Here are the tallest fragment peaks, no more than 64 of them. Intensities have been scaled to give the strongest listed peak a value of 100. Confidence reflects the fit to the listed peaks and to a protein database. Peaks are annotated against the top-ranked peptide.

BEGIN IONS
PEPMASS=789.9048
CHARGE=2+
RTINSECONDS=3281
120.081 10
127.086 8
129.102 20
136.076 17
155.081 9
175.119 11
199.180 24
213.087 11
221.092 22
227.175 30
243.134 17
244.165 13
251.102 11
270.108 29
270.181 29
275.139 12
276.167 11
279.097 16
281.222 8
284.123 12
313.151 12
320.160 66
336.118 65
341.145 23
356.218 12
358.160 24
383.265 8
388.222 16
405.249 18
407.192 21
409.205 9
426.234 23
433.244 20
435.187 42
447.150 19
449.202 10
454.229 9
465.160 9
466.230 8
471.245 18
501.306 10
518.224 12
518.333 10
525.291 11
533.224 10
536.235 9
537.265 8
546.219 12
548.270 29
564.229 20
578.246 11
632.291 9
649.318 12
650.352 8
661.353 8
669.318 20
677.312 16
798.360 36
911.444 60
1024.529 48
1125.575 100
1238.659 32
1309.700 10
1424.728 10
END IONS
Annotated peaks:
1125.575	y9
911.444	y7
1024.529	y8
798.360	y6
1238.659	y10
270.108	b3
341.145	b4
426.234	a5
669.318	y5
136.076	Imm-Y
356.218	int LLE
284.123	int PDA
313.151	a4
276.167	y2
175.119	y1
1309.700	y11
1424.728	y12
155.081	b2
454.229	b5
537.265	b6-H2O
127.086	a2
650.352	b7-H2O
Likeliest peptide: GPDALTLLEYTETR (99%)
Modifications: none
Formula: C69H111N17O25
Intensity explained: 40%
Cleavages seen: 10 of 13
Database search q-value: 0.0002
From protein: CDK5 regulatory subunit-associated protein 3 (CDK5RAP3, Q96JB5)
Position in protein: 337-350
Organism: Homo sapiens
Stretches of unproven order: G1-P2, Y10-E12

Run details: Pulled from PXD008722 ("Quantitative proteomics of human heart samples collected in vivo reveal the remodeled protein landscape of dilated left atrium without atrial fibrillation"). Species of origin: Homo sapiens. Recorded for this sample: material: right atrium biopsy; clinical group: mitral valve regurgitation; fraction: 1. Digestion: trypsin. Fragmentation by HCD; spectra measured on Q Exactive.